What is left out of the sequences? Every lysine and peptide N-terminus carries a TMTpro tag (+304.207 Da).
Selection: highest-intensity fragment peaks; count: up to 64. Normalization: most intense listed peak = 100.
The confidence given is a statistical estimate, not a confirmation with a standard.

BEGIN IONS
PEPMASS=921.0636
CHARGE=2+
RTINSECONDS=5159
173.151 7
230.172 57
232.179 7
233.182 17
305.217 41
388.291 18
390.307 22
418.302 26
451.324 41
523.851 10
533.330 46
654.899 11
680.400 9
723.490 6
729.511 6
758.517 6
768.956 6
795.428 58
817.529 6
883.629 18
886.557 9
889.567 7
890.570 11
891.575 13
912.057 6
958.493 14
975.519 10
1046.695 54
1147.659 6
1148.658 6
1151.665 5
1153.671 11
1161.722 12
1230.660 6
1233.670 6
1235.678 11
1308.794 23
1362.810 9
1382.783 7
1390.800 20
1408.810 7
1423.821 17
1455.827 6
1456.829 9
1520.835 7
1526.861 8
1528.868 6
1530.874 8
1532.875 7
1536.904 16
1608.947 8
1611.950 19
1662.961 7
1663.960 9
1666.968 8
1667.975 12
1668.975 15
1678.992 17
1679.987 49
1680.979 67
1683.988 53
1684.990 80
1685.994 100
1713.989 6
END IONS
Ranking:
- LDFDYKK (prob. 0.99)
Elemental formula: C68[13C]21H140N12[15N]6O22; Error: +11.4 ppm; Bonds covered: 6 of 6; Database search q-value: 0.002; Precursor neutral mass: 1840.113 Da; Stretches of unproven order: none
Identified fragments:
* 795.428 = b4+
* 1046.695 = y3+
* 533.330 = b2+
* 305.217 = cleaved tag
* 451.324 = y1+
* 418.302 = b1+
* 1308.794 = y5+
* 390.307 = a1+
* 1390.800 = b6+
* 883.629 = y2+
* 1423.821 = y6+
* 958.493 = b5+
* 1161.722 = y4+
* 654.899 = y5++
* 680.400 = b3+
* 1362.810 = a6+
* 912.057 = parent-H2O++

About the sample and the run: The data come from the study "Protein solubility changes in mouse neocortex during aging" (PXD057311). The sample under study is from Mus musculus. Sample details: run type: fraction series; material: neocortex; fraction: basic pH fraction 20. Protease used: trypsin. Spectra from Orbitrap Exploris 480, fragmentation method HCD.